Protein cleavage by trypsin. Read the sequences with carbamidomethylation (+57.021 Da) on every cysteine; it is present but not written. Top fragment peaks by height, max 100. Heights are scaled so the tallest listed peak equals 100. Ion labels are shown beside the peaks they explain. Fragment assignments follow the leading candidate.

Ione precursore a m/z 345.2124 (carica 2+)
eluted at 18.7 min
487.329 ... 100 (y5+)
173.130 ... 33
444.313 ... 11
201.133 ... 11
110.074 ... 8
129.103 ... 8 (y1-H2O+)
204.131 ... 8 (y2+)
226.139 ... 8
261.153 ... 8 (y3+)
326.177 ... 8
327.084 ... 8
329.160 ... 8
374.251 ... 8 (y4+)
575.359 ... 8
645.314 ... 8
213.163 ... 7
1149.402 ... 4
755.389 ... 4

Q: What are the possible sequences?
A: TTLLGGK, 0.99

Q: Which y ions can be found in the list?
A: y2, y3, y4 and y5.

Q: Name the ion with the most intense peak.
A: m/z 487.329 is y5+: the last 5 residues (LLGGK), charge 1+.